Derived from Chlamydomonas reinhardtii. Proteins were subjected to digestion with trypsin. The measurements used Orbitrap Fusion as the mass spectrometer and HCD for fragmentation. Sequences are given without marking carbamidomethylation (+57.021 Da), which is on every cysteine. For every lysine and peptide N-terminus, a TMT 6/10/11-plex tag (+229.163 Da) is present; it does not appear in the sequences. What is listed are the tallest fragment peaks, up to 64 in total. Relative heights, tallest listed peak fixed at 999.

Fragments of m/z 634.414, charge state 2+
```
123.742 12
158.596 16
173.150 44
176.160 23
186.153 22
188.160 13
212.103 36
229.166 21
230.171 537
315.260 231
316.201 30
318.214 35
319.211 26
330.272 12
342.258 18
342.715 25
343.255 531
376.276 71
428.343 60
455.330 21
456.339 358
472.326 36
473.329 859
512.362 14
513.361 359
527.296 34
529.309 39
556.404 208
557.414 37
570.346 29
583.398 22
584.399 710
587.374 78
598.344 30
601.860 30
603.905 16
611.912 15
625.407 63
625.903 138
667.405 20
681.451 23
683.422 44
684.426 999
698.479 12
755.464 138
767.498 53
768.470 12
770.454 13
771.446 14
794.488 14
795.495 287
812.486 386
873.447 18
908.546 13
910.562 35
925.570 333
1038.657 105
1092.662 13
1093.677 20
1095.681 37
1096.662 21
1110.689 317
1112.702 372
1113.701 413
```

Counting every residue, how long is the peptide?
Residue count: 8.

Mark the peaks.
ion	m/z
PN internal	212.103
tag ion	230.171
a1	315.260
y4++	342.715
b1	343.255
y1	376.276
a2	428.343
b2	456.339
y2	473.329
b3	513.361
a4	556.404
y3-NH3	570.346
b4	584.399
y3	587.374
parent-H2O++	625.407
parent-NH3++	625.903
y4-NH3	667.405
b5	681.451
y4	684.426
y5	755.464
a6	767.498
b6	795.495
y6	812.486
y7-NH3	908.546
y7	925.570

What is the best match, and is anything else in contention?
* LLGAPNPK (99%)

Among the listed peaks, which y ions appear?
y1, y2, y3, y4, y5, y6 and y7.

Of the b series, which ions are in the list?
b1, b2, b3, b4, b5 and b6.

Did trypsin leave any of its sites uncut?
Zero.